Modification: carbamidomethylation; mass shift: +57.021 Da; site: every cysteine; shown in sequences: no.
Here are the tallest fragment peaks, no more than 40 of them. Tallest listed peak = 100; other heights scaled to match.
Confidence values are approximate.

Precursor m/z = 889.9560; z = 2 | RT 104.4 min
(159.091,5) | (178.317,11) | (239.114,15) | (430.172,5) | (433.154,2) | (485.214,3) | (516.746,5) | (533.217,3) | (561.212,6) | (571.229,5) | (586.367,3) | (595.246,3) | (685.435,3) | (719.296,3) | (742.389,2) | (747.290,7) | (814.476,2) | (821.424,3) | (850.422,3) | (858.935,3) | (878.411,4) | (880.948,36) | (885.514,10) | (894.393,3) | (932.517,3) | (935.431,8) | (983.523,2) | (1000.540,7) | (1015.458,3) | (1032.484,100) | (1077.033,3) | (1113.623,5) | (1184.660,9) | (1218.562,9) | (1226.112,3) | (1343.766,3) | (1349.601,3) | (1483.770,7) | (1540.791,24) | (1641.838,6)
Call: HTGPSDALDAEVAAVIGR (confidence 50%) / HTGPSDALDAEVAAVLGR (confidence 50%)
The I/L forms fit the peaks equally well.
Measured neutral mass: 1777.897 Da
Assigned peaks for the leading candidate: b2 at 239.114 | y6 at 586.367 | b6 at 595.246 | y7 at 685.435 | y15²⁺ at 742.389 | y8 at 814.476 | y17²⁺ at 821.424 | prec-H2O²⁺ at 880.948 | y9 at 885.514 | b9 at 894.393 | y10 at 1000.540 | y11 at 1113.623 | y12 at 1184.660 | y15 at 1483.770 | y16 at 1540.791 | y17 at 1641.838
Probable co-eluting peptide: AGWDMWPGPYGQGGGSR, 2+, precursor 889.89. Ions: b4 at 430.172 | b5 at 561.212 | b6 at 747.290 | y9 at 878.411 | y10 at 935.431 | y11 at 1032.484 | y12 at 1218.562 | y13 at 1349.601

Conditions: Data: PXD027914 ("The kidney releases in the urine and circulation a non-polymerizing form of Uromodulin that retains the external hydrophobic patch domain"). Conditions of this sample: organism: Homo sapiens; method: Orbitrap Fusion Lumos, trypsin digest, EThcD. Enzymatic digestion was performed using trypsin. Ion dissociation was performed by HCD.